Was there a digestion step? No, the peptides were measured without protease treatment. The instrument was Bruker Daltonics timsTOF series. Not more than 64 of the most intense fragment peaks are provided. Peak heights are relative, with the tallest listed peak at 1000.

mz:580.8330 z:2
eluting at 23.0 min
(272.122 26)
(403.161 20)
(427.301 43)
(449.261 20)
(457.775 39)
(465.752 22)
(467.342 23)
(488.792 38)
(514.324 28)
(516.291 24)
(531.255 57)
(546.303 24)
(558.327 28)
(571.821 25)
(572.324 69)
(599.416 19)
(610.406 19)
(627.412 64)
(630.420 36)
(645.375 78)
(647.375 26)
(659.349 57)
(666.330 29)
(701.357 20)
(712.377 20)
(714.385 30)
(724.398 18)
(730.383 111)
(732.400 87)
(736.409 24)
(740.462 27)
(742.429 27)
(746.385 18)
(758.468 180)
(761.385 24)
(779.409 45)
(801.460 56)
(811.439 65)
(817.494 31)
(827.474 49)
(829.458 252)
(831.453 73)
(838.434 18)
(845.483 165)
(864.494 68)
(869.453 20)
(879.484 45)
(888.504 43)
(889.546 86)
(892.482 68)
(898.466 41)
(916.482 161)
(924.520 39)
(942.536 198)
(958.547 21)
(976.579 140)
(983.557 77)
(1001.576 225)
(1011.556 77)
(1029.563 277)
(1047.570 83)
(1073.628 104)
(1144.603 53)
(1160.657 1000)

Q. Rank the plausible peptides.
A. SPSMKKAVSLI (99%)

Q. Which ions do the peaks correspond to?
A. precursor at 1160.657 | b10 at 1029.563 | b8 at 829.458 | a10 at 1001.576 | b9 at 916.482 | y9 at 976.579 | b7 at 730.383 | y10 at 1073.628 | y8 at 889.546 | b10-H2O at 1011.556 | precursor-NH3^2 at 572.324 | b8-H2O at 811.439 | b6 at 659.349 | b5 at 531.255 | a8 at 801.460 | internal KKAV at 427.301 | b9-H2O at 898.466 | y9^2 at 488.792 | b3 at 272.122 | b7-H2O at 712.377 | b4 at 403.161

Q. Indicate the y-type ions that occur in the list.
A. y8, y9 and y10.

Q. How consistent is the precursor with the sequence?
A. Theoretical m/z 580.8390; mass error -10.4 ppm.

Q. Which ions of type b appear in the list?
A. b3, b4, b5, b6, b7, b8, b9 and b10.